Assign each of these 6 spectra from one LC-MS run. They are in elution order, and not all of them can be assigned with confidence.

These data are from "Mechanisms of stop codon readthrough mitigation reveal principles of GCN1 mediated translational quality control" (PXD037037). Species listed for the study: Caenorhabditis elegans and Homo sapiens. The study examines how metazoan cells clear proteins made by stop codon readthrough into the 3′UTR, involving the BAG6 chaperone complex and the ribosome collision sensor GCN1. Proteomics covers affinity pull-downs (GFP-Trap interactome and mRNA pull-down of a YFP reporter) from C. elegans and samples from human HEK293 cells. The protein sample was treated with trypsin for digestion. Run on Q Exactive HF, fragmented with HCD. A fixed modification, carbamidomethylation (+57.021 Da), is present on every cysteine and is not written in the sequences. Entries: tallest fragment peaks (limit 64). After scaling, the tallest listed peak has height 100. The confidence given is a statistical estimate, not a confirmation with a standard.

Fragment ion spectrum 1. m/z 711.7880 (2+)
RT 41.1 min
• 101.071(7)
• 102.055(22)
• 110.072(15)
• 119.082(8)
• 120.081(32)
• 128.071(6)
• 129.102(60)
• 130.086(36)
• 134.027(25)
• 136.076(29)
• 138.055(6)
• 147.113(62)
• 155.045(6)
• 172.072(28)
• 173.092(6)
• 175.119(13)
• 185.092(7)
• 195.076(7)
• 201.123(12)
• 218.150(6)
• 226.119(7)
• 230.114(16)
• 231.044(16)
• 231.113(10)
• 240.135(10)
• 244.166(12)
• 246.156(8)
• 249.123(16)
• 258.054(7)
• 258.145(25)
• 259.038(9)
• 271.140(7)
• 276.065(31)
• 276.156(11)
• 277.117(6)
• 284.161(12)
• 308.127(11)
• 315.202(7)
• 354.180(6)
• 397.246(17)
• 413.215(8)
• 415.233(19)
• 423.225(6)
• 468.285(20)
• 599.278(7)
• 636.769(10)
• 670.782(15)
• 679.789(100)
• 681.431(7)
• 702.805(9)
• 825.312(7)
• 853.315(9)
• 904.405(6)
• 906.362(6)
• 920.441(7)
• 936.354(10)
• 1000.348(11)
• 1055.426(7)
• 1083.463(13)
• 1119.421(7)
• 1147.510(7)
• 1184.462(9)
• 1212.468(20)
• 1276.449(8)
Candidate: CN(+0.98)YEREM(+15.99)FEK, confident
Modifications: deamidation on N2 and oxidation on M7
Formula: C59H87N15O22S2
Mass error: +1.6 ppm
Intensity explained: 51%
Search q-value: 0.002
Organism: Caenorhabditis elegans
Peaks accounted for:
m/z 102.055: imm E
m/z 120.081: imm F
m/z 129.102: y1-18
m/z 130.086: y1-17
m/z 136.076: imm Y
m/z 147.113: y1
m/z 258.054: b2-18
m/z 258.145: y2-18
m/z 259.038: b2-17
m/z 276.065: b2
m/z 276.156: y2
m/z 423.225: y3
m/z 679.789: p-64^2
m/z 853.315: b6
m/z 936.354: b7-64
m/z 1000.348: b7
m/z 1147.510: y8
m/z 1212.468: b9-64

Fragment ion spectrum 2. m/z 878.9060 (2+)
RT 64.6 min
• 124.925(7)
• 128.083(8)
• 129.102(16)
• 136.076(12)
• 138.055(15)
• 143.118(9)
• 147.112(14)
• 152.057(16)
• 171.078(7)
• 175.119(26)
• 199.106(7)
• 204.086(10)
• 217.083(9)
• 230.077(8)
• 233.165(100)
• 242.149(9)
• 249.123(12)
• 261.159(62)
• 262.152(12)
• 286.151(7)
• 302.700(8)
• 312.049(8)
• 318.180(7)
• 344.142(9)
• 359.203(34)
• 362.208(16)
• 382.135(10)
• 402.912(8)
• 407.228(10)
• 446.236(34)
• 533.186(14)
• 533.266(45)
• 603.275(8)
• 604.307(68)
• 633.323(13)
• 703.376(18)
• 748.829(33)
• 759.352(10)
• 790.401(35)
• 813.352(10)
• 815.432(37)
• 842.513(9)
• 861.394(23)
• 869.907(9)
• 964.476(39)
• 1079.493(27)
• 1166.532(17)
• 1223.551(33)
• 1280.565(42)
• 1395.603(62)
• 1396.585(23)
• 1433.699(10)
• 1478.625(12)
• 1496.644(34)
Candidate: LFTN(+0.98)GGSDSSSVASSPSR, fairly confident
Modifications: deamidation on N4
Formula: C71H113N21O31
Mass error: +3.6 ppm
Intensity explained: 71%
Organism: Caenorhabditis elegans
Peaks accounted for:
m/z 175.119: y1
m/z 217.083: int. TN(+0.98)
m/z 230.077: int. N(+0.98)GG
m/z 233.165: a2
m/z 249.123: int. FT
m/z 261.159: b2
m/z 262.152: y2
m/z 359.203: y3
m/z 362.208: b3
m/z 446.236: y4
m/z 533.266: y5
m/z 603.275: y13-18^2
m/z 604.307: y6
m/z 703.376: y7
m/z 748.829: y16^2
m/z 790.401: y8
m/z 813.352: y17-18^2
m/z 869.907: p-18^2
m/z 964.476: y10
m/z 1079.493: y11
m/z 1166.532: y12
m/z 1223.551: y13
m/z 1280.565: y14
m/z 1395.603: y15
m/z 1478.625: b16-17
m/z 1496.644: y16

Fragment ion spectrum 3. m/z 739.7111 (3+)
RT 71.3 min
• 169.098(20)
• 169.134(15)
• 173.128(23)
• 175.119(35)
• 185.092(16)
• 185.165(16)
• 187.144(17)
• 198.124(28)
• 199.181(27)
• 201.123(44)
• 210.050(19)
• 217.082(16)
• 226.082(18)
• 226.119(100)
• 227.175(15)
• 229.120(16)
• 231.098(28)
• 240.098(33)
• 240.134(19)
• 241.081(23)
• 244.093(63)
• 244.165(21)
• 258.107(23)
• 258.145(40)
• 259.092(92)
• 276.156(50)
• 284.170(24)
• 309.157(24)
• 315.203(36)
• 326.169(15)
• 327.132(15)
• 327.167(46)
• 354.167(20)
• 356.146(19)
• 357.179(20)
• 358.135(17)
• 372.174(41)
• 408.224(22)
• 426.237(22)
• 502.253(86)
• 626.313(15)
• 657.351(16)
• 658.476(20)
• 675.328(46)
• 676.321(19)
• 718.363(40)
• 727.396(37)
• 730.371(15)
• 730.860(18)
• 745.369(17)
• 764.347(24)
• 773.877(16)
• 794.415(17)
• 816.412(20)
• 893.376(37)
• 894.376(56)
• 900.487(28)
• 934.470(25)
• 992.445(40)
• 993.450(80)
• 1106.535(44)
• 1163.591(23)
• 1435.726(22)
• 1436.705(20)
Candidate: PQTVVEQPLTNGHASGVPEEK, fairly confident
Modifications: none
Formula: C95H153N27O34
Mass error: +1.9 ppm
Intensity explained: 32%
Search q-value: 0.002
Organism: Caenorhabditis elegans
Peaks accounted for:
m/z 198.124: a2
m/z 226.119: b2
m/z 258.145: y2-18
m/z 276.156: y2
m/z 309.157: b3-18
m/z 327.167: b3
m/z 356.146: int. PEE
m/z 357.179: int. VEQ
m/z 408.224: b4-18
m/z 426.237: b4
m/z 502.253: y4
m/z 718.363: y14^2
m/z 745.369: y7
m/z 773.877: y15-17^2
m/z 816.412: y8
m/z 1106.535: y11-18
m/z 1435.726: y14

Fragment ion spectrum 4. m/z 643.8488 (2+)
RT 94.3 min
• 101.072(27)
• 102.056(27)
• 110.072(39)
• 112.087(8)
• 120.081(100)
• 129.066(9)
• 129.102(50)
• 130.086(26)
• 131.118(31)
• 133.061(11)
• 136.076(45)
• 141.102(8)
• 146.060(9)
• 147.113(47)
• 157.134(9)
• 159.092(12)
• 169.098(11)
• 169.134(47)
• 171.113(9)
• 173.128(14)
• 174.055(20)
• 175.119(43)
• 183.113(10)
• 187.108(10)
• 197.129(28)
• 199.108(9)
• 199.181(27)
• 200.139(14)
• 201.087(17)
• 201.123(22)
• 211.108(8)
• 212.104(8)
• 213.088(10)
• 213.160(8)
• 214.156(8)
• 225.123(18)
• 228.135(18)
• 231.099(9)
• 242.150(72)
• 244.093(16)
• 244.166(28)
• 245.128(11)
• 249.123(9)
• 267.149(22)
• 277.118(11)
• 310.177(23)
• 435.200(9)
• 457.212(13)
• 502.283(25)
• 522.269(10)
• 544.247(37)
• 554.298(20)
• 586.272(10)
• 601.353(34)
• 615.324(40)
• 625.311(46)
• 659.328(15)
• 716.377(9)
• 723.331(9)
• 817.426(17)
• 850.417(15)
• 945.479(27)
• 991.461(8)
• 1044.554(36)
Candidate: IQVQTDVPVMR at M+1, fairly confident
Modifications: none
Formula: C55H96N16O17S
Intensity explained: 23%
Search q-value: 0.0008
Organism: Caenorhabditis elegans
Peaks accounted for:
m/z 101.072: imm Q
m/z 112.087: imm R-17
m/z 175.119: y1
m/z 214.156: a2
m/z 225.123: b2-17
m/z 242.150: b2
m/z 502.283: y4
m/z 601.353: y5
m/z 716.377: y6
m/z 817.426: y7
m/z 945.479: y8
m/z 1044.554: y9

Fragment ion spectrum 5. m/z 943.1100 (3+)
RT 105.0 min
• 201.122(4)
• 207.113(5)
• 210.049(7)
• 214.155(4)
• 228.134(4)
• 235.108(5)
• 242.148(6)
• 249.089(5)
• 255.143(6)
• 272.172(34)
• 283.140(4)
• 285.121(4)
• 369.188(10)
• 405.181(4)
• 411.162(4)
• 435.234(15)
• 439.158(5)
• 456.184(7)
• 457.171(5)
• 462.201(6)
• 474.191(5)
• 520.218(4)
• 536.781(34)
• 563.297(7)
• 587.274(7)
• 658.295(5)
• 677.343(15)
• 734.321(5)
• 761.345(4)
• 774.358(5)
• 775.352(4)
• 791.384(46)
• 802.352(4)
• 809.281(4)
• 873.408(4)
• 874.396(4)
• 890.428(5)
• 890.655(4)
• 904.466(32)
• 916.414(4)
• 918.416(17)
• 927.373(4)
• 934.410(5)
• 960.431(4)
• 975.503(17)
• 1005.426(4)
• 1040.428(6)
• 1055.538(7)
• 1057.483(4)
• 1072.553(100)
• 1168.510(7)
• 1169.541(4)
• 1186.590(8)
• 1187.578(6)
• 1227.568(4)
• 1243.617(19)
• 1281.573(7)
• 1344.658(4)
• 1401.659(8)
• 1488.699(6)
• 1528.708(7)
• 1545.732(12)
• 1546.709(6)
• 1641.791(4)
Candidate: FSSNDQM(+15.99)TLQIGSGTGNPAINNQYPR at M+1, confident
Modifications: oxidation on M7
Formula: C118H184N36O43S
Intensity explained: 74%
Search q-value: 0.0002
Organism: Caenorhabditis elegans
Peaks accounted for:
m/z 207.113: a2
m/z 214.155: int. LQ-28
m/z 228.134: int. IN
m/z 235.108: b2
m/z 242.148: int. LQ
m/z 249.089: int. M(+15.99)T
m/z 255.143: y2-17
m/z 272.172: y2
m/z 283.140: int. NPA
m/z 435.234: y3
m/z 520.218: int. NNQY
m/z 536.781: y9^2
m/z 563.297: y4
m/z 677.343: y5
m/z 774.358: y6-17
m/z 791.384: y6
m/z 809.281: b7-17
m/z 904.466: y7
m/z 975.503: y8
m/z 1040.428: b9
m/z 1055.538: y9-17
m/z 1072.553: y9
m/z 1168.510: b10
m/z 1186.590: y10
m/z 1187.578: y22-17^2
m/z 1243.617: y11
m/z 1281.573: b11
m/z 1344.658: y12
m/z 1401.659: y13
m/z 1488.699: y14
m/z 1528.708: y15-17
m/z 1545.732: y15
m/z 1641.791: y16-17

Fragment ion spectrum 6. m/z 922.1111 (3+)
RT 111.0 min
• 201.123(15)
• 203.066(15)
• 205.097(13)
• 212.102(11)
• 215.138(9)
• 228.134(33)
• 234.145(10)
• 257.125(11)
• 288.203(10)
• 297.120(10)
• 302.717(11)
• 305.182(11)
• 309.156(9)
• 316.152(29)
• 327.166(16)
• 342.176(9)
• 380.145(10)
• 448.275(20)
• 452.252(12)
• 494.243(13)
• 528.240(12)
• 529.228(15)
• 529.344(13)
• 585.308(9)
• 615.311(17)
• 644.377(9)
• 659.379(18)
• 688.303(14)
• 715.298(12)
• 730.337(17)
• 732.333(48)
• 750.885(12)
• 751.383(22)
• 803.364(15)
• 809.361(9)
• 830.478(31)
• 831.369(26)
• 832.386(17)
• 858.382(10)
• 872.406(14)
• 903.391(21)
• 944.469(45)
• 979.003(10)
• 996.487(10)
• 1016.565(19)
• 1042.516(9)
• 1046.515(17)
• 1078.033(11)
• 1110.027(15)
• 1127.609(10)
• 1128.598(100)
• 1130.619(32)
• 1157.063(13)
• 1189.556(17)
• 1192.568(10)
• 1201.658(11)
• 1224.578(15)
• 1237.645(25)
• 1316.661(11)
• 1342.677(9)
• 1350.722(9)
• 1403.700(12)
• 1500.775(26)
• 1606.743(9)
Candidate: SDIASAAGVALHGQNM(+15.99)YWTDNRLEK at M+1, doubtful / SDIASAAGVALHGQNMYW(+15.99)TDNRLEK at M+1, doubtful
The site of the modification is ambiguous.
Peaks accounted for for the leading candidate:
m/z 203.066: b2
m/z 316.152: b3
m/z 659.379: y5
m/z 996.487: y16^2
m/z 1078.033: y19-64^2
m/z 1110.027: y19^2
m/z 1224.578: y9